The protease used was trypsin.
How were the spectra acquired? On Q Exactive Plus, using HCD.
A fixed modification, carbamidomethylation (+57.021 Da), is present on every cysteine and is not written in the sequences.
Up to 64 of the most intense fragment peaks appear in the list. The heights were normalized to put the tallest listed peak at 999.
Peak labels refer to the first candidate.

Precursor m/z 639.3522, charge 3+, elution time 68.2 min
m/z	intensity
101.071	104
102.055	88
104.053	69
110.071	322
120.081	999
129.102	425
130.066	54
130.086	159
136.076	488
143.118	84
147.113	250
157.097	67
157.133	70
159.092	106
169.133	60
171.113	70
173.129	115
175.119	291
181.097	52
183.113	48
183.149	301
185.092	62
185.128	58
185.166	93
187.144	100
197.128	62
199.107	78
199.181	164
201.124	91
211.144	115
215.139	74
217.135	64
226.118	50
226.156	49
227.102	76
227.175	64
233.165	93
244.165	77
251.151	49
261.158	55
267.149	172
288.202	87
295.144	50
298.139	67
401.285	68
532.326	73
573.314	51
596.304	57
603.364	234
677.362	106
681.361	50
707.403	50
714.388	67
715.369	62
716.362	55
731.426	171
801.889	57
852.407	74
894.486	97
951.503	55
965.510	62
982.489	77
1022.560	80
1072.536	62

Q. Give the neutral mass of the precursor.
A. M = (m/z − 1.00728) × 3 = 1915.035 Da.

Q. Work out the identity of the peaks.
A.
y1 +R: 175.119
y2 +L: 288.202
y3 +L: 401.285
y4 +M: 532.326
y5 +A: 603.364
y6 +Q: 731.426
y7 +Y: 894.486
y8 +A: 965.510
y10++ +PE: 596.304
b9: 951.503
b10 +A: 1022.560
y6-NH3: 714.388
b7-H2O: 707.403
PEA internal: 298.139
imm(Q): 101.071
imm(E): 102.055
imm(M): 104.053
imm(Y): 136.076

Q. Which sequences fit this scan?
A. KTLPTPSPEAYQAMLLR - 0.99

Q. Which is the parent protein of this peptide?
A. Glutathione S-transferase theta-2B (GSTT2B, P0CG30), residues 223 to 239; number of other genes with the same peptide: 1.

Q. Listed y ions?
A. y1, y2, y3, y4, y5, y6, y7, y8 and y10.

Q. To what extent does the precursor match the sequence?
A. With a calculated m/z of 639.3485, the error comes to +5.8 ppm.

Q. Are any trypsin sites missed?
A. The missed-cleavage count is 1, with no cut after K1.